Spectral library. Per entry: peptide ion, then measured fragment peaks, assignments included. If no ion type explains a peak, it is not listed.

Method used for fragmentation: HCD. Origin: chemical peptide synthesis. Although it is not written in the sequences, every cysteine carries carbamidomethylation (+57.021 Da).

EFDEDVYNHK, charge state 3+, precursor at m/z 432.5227
120.081 36 Imm-F
136.076 8 Imm-Y
147.113 4 y1
217.082 17 internal DE-CO
245.077 23 internal DE
249.123 8 a2
259.108 20 b2-H2O
263.103 3 internal FD
266.161 3 y2-H2O
281.143 9 y4++
284.172 7 y2
330.677 12 y5++
342.093 5 internal DED-H2O
360.104 23 internal DED
374.135 9 b3-H2O
388.190 19 y6++
389.509 11 y9+++
398.214 14 y3
415.172 3 internal YNH
443.706 48 y7-H2O++
452.712 17 y7++
459.172 4 internal DEDV
501.220 13 y8-H2O++
510.225 100 y8++
543.268 3 y4-H2O
544.251 5 y4-NH3
561.278 42 y4
583.760 7 y9++
660.347 12 y5
775.374 22 y6
ID confidence: 0.99

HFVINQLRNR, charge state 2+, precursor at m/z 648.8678
110.071 100 Imm-H
112.087 11 Imm-R-NH3
120.080 14 Imm-F
175.119 39 y1
257.140 85 a2
272.135 9 y2-NH3
285.134 96 b2
289.162 13 y2
366.193 44 b3-H2O
384.202 22 b3
541.315 8 y4-NH3
580.343 23 y9++
640.351 54 precursor-NH3++
783.412 25 y6-NH3
896.508 28 y7-NH3
913.530 13 y7
995.568 49 y8-NH3
1012.610 20 y8
1142.646 36 y9-NH3
1159.661 11 y9
ID confidence: 0.99

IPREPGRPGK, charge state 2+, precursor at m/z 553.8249
129.102 12 y1-H2O
147.113 6 y1
283.176 6 y3-H2O
301.186 19 y3
367.245 8 b3
403.736 44 b7++
440.244 12 y8-NH3++
448.757 10 y8++
468.293 10 a4
480.259 10 internal PREP
480.766 7 b9++
488.770 54 y9-NH3++
496.290 15 b4
497.283 30 y9++
544.822 21 precursor-H2O++
545.313 100 precursor-NH3++
611.362 41 y6
722.392 6 y7-H2O
740.402 21 y7
789.438 15 b7-NH3
879.477 9 y8-NH3
976.532 11 y9-NH3
ID confidence: 0.99